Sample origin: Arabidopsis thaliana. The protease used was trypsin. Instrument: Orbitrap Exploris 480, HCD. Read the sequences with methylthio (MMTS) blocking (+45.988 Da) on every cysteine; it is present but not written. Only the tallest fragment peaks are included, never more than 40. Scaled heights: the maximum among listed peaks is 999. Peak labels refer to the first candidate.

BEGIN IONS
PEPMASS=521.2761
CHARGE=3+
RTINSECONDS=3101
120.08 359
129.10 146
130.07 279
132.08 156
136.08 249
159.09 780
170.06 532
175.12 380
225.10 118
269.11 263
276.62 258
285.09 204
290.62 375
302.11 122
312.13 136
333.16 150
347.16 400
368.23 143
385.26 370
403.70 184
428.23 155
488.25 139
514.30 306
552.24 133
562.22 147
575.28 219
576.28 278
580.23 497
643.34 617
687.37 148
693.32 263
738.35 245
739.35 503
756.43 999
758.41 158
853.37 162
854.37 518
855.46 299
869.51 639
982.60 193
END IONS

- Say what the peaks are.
  175.12 is y1 | 225.10 is internal HS | 269.11 is b2 | 290.62 is b5^2 | 312.13 is internal HSS | 347.16 is b6^2 | 368.23 is y3-17 | 385.26 is y3 | 403.70 is b7^2 | 514.30 is y4 | 552.24 is a5 | 562.22 is b5-18 | 580.23 is b5 | 643.34 is y5 | 693.32 is b6 | 756.43 is y6 | 869.51 is y7 | 982.60 is y8

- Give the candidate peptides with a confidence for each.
  MHSSHLLLEEPIR (99%)

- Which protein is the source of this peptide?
  Pyruvate kinase (At2g36580, Q9SJQ0), residues 1 to 13; it is shared, with other genes numbering 5.

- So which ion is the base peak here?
  The ion y6 accounts for m/z 756.43: the last 6 residues (LEEPIR), charge 1+.

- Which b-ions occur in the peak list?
  b2, b5, b6 and b7.

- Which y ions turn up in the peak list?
  y1, y3, y4, y5, y6, y7 and y8.